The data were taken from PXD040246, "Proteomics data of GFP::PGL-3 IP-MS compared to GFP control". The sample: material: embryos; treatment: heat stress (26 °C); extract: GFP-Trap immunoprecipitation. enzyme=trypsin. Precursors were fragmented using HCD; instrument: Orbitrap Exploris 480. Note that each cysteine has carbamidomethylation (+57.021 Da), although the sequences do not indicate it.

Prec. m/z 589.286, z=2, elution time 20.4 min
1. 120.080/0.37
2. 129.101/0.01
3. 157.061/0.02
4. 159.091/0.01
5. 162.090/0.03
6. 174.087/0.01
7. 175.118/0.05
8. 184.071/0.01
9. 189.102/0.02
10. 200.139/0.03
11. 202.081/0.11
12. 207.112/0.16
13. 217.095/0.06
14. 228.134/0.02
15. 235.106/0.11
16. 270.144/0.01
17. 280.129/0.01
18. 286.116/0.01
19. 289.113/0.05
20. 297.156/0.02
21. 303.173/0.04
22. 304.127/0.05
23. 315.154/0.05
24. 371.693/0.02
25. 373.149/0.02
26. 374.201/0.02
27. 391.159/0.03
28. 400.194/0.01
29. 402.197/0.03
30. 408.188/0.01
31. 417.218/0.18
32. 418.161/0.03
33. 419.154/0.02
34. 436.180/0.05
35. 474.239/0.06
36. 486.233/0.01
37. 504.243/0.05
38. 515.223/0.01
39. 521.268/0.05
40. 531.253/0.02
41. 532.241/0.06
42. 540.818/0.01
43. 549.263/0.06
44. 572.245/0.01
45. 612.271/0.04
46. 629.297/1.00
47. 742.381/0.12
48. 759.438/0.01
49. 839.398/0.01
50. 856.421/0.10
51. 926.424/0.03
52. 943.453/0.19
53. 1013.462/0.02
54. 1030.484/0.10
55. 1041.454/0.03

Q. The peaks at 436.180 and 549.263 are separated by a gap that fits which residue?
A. The gap amounts to 113.083; the matching residue is leucine or isoleucine (L/I) at residue mass 113.084.

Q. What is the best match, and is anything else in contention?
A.
- FSSNLPDNGAR (0.99)

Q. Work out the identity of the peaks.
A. 175.118 y1; 303.173 y3; 417.218 y4; 532.241 y5; 629.297 y6; 315.154 y6(2+); 742.381 y7; 371.693 y7(2+); 856.421 y8; 943.453 y9; 1030.484 y10; 235.106 b2; 436.180 b4; 549.263 b5; 400.194 y4-NH3; 612.271 y6-NH3; 839.398 y8-NH3; 926.424 y9-NH3; 1013.462 y10-NH3; 217.095 b2-H2O; 304.127 b3-H2O; 419.154 b4-NH3; 531.253 b5-H2O; 207.112 a2; 408.188 a4; 521.268 a5; 174.087 internal SN-CO; 184.071 internal SN-H2O; 200.139 internal NL-CO; 202.081 internal SN; 228.134 internal NL; 289.113 internal SSN; 402.197 internal SSNL; 120.080 imm(F)

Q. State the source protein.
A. Transcription termination factor 2 (CELE_T23H2.3, P91494), residues 254 to 264.

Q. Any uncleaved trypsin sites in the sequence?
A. Count: 0.